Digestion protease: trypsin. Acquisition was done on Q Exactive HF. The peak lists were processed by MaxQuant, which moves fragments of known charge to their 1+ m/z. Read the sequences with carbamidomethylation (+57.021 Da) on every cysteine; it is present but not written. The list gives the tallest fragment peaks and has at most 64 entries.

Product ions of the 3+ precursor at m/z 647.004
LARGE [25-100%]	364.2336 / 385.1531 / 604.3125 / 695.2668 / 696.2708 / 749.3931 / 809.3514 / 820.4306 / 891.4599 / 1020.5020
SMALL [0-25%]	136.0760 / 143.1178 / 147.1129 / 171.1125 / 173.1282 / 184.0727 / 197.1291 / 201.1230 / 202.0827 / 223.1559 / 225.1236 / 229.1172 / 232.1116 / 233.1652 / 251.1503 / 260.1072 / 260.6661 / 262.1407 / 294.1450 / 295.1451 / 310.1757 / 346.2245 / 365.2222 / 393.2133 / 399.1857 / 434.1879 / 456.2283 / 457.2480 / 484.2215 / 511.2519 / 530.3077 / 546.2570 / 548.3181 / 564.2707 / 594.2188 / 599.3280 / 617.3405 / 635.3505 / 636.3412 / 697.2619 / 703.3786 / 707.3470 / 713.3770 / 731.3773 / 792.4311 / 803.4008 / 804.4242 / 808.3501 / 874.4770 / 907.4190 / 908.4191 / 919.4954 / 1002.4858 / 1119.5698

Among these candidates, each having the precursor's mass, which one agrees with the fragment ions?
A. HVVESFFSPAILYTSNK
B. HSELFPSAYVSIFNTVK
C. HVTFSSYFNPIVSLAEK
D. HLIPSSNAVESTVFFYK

D (HLIPSSNAVESTVFFYK). The counts of b and y ions that match are 2 for A, 1 for B, 1 for C and 16 for D.

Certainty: confident, 99%
Matched peaks:
- 147.1129: y(1)
- 310.1757: y(2)
- 457.2480: y(3)
- 604.3125: y(4)
- 703.3786: y(5)
- 804.4242: y(6)
- 891.4599: y(7)
- 1020.5020: y(8)
- 1119.5698: y(9)
- 251.1503: b(2)
- 364.2336: b(3)
- 548.3181: b(5)
- 635.3505: b(6)
- 749.3931: b(7)
- 820.4306: b(8)
- 919.4954: b(9)
- 294.1450: y(4)-NH3++
- 1002.4858: y(8)-H2O
- 346.2245: b(3)-H2O
- 530.3077: b(5)-H2O
- 617.3405: b(6)-H2O
- 731.3773: b(7)-H2O
- 803.4008: b(8)-NH3
- 223.1559: a(2)
- 792.4311: a(8)
- 143.1178: int. AV-CO
- 171.1125: int. AV
- 173.1282: int. TV-CO
- 184.0727: int. SN-H2O
- 201.1230: int. TV
- 202.0827: int. SN
- 229.1172: int. VE
- 295.1451: int. FF
- 136.0760: immonium Y